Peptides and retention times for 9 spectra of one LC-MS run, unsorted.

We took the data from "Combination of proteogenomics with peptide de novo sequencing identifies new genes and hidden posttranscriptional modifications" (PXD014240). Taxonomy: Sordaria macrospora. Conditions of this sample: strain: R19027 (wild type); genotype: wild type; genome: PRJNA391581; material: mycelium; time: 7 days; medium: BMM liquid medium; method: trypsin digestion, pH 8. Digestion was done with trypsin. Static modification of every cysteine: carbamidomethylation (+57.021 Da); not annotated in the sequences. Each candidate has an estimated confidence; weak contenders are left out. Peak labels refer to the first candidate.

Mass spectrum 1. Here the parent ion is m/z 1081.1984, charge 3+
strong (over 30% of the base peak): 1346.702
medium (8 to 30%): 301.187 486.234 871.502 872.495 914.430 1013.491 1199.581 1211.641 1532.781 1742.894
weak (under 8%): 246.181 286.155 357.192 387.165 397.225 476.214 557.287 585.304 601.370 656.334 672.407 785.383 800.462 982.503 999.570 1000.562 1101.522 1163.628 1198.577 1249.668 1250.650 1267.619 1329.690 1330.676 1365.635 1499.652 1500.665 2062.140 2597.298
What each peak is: y2 +VK 246.181 | y6 601.370 | y6 2+ 301.187 | y7 +A 672.407 | y8 +Q 800.462 | y9 +A 871.502 | y10 +Q 999.570 | y12 +SY 1249.668 | y13 +P 1346.702 | y14 +W 1532.781 | b2 +VW 286.155 | b3 +A 357.192 | b4 +E 486.234 | b5 +V 585.304 | b6 +A 656.334 | b7 +E 785.383 | b8 +E 914.430 | b9 +V 1013.491 | b11 +NA 1198.577 | b14 +DGE 1499.652 | y13-NH3 1329.690 | int. WAE 387.165 | int. PIW 397.225 | int. PSYQ 476.214
Matches: {"VWAEVAEEVNADGEPIWPSYQAQANGAIVK": "99%"}
Retention time: 82.9 min

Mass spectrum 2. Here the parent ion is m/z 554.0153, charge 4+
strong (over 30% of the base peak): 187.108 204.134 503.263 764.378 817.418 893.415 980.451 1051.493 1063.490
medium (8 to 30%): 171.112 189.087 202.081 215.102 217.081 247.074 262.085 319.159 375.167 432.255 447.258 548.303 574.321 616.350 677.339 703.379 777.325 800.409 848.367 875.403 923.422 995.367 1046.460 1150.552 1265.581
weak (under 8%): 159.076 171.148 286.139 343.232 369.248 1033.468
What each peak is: y2 +GK 204.134 | y3 +D 319.159 | y4 +K 447.258 | y5 +T 548.303 | y6 +E 677.339 | y7 +S 764.378 | y8 +E 893.415 | y9 +S 980.451 | y10 +A 1051.493 | y11 +V 1150.552 | y12 +D 1265.581 | b3 +KLT 343.232 | b4 +C 503.263 | b5 +L 616.350 | b6 +S 703.379 | b7 +N 817.418 | b9 +MD 1063.490 | y2-NH3 187.108 | y8-H2O 875.403 | y10-H2O 1033.468 | b7-NH3 800.409 | b9-NH3 1046.460 | int. AS 159.076 | int. VA 171.112 | int. SE-CO 189.087 | int. SN 202.081 | int. DV 215.102 | int. SE 217.081 | int. MD 247.074 | int. TC 262.085 | int. DVA 286.139 | int. LTC 375.167
Matches: {"KLTCLSNMDVASESETKDGK": "99%"}
Retention time: 26.1 min

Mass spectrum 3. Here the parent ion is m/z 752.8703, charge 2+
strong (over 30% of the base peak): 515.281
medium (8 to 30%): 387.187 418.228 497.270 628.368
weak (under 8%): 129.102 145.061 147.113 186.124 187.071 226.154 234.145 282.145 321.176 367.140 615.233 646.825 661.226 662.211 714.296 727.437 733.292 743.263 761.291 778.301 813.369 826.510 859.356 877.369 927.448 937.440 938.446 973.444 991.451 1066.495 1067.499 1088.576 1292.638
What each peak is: y1 +K 147.113 | y2 +S 234.145 | y3 +S 321.176 | y4 +P 418.228 | y5 +P 515.281 | y6 +I 628.368 | y7 +V 727.437 | y8 +V 826.510 | b2 +SG 145.061 | b8 778.301 | b9 +V 877.369 | y1-H2O 129.102 | y5-H2O 497.270 | b7-CH4SO 615.233 | b7-H2O 661.226 | b7-NH3 662.211 | b9-CH4SO 813.369 | b9-H2O 859.356 | b10-NH3 973.444 | int. GE 187.071 | int. PPS 282.145
Matches: {"SGEGSNM[Oxidation]VVIPPSSK": "99%"}
Retention time: 29.8 min

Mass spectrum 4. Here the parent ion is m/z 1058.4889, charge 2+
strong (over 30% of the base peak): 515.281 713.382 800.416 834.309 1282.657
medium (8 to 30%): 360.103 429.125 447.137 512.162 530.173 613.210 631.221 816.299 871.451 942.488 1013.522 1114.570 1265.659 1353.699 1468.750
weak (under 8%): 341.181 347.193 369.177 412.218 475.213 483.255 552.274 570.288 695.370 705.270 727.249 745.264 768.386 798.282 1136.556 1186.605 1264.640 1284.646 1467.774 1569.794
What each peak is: y3 +AEK 347.193 | y5 +PA 515.281 | y7 +PT 713.382 | y8 +S 800.416 | y9 +A 871.451 | y10 +A 942.488 | y11 +A 1013.522 | y12 +T 1114.570 | y14 +PA 1282.657 | y15 +A 1353.699 | b3 +[Acetyl]-SDD 360.103 | b4 +S 447.137 | b8 834.309 | y7-H2O 695.370 | b4-H2O 429.125 | b5-H2O 530.173 | b6-H2O 631.221 | b7-H2O 745.264 | b8-H2O 816.299 | int. APAT 341.181 | int. PAAE 369.177 | int. PATAA 412.218 | int. PATAAA 483.255
Matches: {"[Acetyl]-SDDSTTNAPATAAASPTPAAEK": "99%"}
Retention time: 36.8 min

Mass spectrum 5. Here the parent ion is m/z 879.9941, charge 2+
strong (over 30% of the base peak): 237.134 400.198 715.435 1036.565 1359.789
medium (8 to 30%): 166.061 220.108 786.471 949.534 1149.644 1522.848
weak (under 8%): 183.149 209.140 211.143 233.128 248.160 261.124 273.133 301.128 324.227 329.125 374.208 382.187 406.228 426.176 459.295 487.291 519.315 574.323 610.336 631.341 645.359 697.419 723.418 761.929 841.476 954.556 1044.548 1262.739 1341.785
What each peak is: y2 +TK 248.160 | y4 +SA 406.228 | y5 +I 519.315 | y7 +PV 715.435 | y8 +A 786.471 | y9 +Y 949.534 | y10 +S 1036.565 | y11 +I 1149.644 | y12 +L 1262.739 | y13 +P 1359.789 | y14 +Y 1522.848 | y14 2+ 761.929 | b2 +VH 237.134 | b3 +Y 400.198 | b5 +PL 610.336 | b6 +I 723.418 | b9 +SYA 1044.548 | y7-H2O 697.419 | y13-H2O 1341.785 | b3-H2O 382.187 | a2 209.140 | int. PL-CO 183.149 | int. PL 211.143 | int. YP-CO 233.128 | int. YP 261.124 | int. HY-CO 273.133 | int. HY 301.128 | int. PLI 324.227 | int. YPL 374.208 | int. YPLI 487.291 | int. PLISY 574.323 | int. PLISYA 645.359
Matches: {"VHYPLISYAPVISATK": "99%"}
Retention time: 60.5 min

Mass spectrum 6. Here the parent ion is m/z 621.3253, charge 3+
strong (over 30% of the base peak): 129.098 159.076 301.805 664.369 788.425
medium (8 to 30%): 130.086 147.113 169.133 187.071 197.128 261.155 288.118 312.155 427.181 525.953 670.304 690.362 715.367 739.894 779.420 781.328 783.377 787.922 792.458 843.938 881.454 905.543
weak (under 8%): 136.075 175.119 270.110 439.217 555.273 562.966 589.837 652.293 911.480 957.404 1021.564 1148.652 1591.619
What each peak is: y1 +K 147.113 | y3 +YE 439.217 | y5 +PK 664.369 | y6 +K 792.458 | y7 +I 905.543 | y9 +KD 1148.652 | y13 2+ 787.922 | b2 +TG 159.076 | b3 +E 288.118 | b9 957.404 | y1-NH3 130.086 | y14-NH3 2+ 843.938 | b3-H2O 270.110 | int. PV-CO 169.133 | int. GE 187.071 | int. PV 197.128 | int. PVD 312.155 | int. PVDD 427.181 | int. PVDDK 555.273 | int. PVDDKD 670.304 | imm. Y 136.075
Matches: {"TGEPVDDKDIKPKYEK": "99%"}
Retention time: 11.1 min

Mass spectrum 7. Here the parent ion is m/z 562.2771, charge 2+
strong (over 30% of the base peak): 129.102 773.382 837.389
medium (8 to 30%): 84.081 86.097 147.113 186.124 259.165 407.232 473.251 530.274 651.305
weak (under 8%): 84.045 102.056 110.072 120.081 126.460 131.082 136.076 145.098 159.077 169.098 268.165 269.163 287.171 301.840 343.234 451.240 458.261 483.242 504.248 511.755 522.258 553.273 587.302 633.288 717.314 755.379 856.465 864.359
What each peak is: y1 +K 147.113 | y3 +M[Oxidation]L 407.232 | y4 +D 522.258 | y5 +E 651.305 | y6 +W 837.389 | y7 2+ +K 483.242 | y8 2+ +G 511.755 | b2 +TG 159.077 | b3 +K 287.171 | b4 +W 473.251 | b6 +ED 717.314 | b7 +M[Oxidation] 864.359 | y1-H2O 129.102 | y3-CH4SO 343.234 | y4-CH4SO 458.261 | y4-H2O 504.248 | y5-CH4SO 587.302 | y5-H2O 633.288 | y6-CH4SO 773.382 | y7-CH4SO 2+ 451.240 | b3-H2O 269.163 | a2 131.082 | precursor-CH4SO 2+ 530.274 | precursor-H2O 2+ 553.273 | imm. E-H2O 84.045 | imm. K-NH3 84.081 | imm. L/I 86.097 | imm. E 102.056
Matches: {"TGKWEDM[Oxidation]LK": "99%"}
Retention time: 15.7 min

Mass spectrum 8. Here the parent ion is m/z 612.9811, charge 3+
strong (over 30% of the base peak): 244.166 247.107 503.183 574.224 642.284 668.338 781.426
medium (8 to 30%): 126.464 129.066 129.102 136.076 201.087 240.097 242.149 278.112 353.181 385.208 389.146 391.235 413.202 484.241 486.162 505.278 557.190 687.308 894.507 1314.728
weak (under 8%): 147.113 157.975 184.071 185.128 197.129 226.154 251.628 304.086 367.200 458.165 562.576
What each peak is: y1 +K 147.113 | y2 +P 244.166 | y3 +F 391.235 | y4 +N 505.278 | y5 +Y 668.338 | y6 +L 781.426 | y7 +L 894.507 | b3 +[Gln->pyro-Glu]-QYN 389.146 | b4 +N 503.183 | b5 +A 574.224 | b6 +I 687.308 | y1-H2O 129.102 | y2-H2O 226.154 | b4-NH3 486.162 | a2 247.107 | int. AI 185.128 | int. IQ 242.149 | int. YN 278.112 | imm. Y 136.076
Matches: {"[Gln->pyro-Glu]-QYNNAIQQLLYNFPK": "99%"}
Retention time: 111.7 min

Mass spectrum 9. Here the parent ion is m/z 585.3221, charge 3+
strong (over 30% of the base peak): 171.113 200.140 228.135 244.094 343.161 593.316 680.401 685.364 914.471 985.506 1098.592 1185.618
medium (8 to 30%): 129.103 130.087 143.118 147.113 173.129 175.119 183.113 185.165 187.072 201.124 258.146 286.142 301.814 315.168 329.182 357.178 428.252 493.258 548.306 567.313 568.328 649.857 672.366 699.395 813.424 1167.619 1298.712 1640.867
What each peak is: y1 +K 147.113 | y5 548.306 | y6 +H 685.364 | y7 +Q 813.424 | y8 +T 914.471 | y9 +A 985.506 | y9 2+ 493.258 | y10 +I 1098.592 | y11 +S 1185.618 | y11 2+ 593.316 | y12 +I 1298.712 | y12 2+ 649.857 | y13 2+ +V 699.395 | y16 +GGE 1640.867 | b2 +LG 171.113 | b3 +G 228.135 | b4 +E 357.178 | y1-H2O 129.103 | y1-NH3 130.087 | y2-NH3 258.146 | y11-H2O 1167.619 | a2 143.118 | a3 200.140 | a4 329.182 | int. IS-CO 173.129 | int. IS-H2O 183.113 | int. GE 187.072 | int. IS 201.124 | int. GGE 244.094 | int. GEV 286.142 | int. SVQ 315.168 | int. GGEV 343.161
Matches: {"LGGEVISIATQHSSVQK": "99%"}
Retention time: 39.6 min